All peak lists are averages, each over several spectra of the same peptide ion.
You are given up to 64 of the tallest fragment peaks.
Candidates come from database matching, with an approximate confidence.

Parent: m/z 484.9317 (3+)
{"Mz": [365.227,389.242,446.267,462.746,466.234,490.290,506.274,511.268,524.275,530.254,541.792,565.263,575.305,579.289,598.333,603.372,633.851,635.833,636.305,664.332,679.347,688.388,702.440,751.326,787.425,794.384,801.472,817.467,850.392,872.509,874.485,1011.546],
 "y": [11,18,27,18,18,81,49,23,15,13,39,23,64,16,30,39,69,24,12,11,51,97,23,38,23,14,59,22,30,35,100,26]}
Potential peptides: {"DAAIAHGDVLTTIR": "99%"}
Chemical formula: C62H105N19O21
Share of listed intensity explained: 52%
Residues the ladder does not order: D1-A2, T12-R14
Annotation:
389.24	y3
490.29	y4
603.37	y5
702.44	y6
817.47	y7
874.49	y8
1011.55	y9
506.27	y9(2+)
541.79	y10(2+)
598.33	y11(2+)
633.85	y12(2+)
636.31	b7
751.33	b8
850.39	b9

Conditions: The specimen is from Zea mays. The fragmentation method was CID.